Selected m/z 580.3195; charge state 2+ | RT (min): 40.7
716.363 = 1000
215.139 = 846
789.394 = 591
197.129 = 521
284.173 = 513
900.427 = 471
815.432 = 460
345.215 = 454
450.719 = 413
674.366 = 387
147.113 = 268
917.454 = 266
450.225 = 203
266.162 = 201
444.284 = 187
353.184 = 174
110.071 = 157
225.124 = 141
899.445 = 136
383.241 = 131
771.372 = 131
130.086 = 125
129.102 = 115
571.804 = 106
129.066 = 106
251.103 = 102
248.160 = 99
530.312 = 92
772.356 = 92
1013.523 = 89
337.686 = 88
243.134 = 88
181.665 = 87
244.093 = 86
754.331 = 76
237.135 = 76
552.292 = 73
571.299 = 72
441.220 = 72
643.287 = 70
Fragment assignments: 129.102 is y1-H2O | 130.086 is y1-NH3 | 147.113 is y1 | 248.160 is y2 | 345.215 is y3 | 444.284 is y4 | 571.804 is prec-NH3 2+ | 716.363 is b6 | 815.432 is b7 | 1013.523 is b9
Matches:
#1 RETTLDVPTK (confidence 90%)
Mods: none
Molecular formula: C49H86N14O18
Cleavages seen: 4 of 9
From protein: Putative thiosulfate sulfurtransferase SseA (sseA, P9WHF7)
Organism: Mycobacterium tuberculosis
Measured neutral mass: 1158.624 Da
Order taken from the database: R1-D6
Probable co-eluting peptide: EIQDGSFVHK/2 at m/z 580.29, with 243.134 is b2 | 284.173 is y2 | 383.241 is y3 | 530.312 is y4 | 674.366 is y6 | 789.394 is y7 | 917.454 is y8

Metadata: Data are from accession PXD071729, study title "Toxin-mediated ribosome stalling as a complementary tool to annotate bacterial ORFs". The sample is from Mycobacterium tuberculosis H37Rv. Protease used: trypsin. The instrument used was Orbitrap Eclipse.